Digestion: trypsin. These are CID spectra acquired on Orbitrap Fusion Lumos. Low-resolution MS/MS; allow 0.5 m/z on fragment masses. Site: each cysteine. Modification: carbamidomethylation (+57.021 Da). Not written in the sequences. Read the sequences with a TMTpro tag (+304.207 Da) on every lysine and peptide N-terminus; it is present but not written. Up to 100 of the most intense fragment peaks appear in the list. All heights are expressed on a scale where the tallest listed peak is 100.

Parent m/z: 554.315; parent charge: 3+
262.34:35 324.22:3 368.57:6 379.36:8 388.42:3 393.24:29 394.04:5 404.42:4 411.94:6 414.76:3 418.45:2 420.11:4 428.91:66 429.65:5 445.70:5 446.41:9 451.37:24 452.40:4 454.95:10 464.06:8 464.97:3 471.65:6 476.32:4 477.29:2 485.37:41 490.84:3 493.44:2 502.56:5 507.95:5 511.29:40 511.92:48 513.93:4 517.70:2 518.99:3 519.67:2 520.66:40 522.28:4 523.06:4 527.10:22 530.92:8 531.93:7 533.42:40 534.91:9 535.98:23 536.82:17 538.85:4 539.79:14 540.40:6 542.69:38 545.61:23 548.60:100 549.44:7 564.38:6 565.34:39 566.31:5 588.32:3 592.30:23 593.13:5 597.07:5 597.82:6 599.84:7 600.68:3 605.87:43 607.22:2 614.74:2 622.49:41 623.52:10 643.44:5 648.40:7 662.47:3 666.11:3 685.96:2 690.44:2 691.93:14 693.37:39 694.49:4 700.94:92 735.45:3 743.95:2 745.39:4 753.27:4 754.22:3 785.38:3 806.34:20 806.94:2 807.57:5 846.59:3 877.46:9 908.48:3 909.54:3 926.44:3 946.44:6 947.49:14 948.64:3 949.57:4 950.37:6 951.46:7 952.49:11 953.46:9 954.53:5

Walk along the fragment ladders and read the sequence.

The precursor appears at m/z 554.315 with charge 3+; its neutral mass is 1659.923 Da.

Beginning at water plus a proton (19.018), read the y ions from the C-terminus:
y1 451.37: +432.35 = K(+304.21)
y2 565.34: +113.97 = N
y3 622.49: +57.15 = G
y4 735.45: +112.96 = L/I
The last y ion falls 925.48 short of MH+, which corresponds to a gap of unknown composition

b ions: N-terminus first, starting mass one proton (1.007):
b1 404.42: +403.41 = V with the terminal +304.21
b ion 926.44: +522.02 = a gap of unknown composition

Sequence with mass gaps: V(522.02 Da)LGNK. L is written for L/I.

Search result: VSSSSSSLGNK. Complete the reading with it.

The gap of 522.02 is SSSSSS, calculated 522.192.
Peptide mass: 1659.929 Da (calculated).

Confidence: confident, 99%
Ion assignments: 548.60 parent-H2O+++, 605.87 b10++, 622.49 y3, 520.66 b8++, 511.29 b8-H2O++, 565.34 y2, 542.69 y8++, 451.37 y1, 539.79 b9-H2O++, 623.52 y3 iso1, 454.95 b7-H2O++, 446.41 y6-H2O++, 464.06 b7++, 566.31 y2 iso1, 452.40 y1 iso1, 404.42 b1, 926.44 b7, 735.45 y4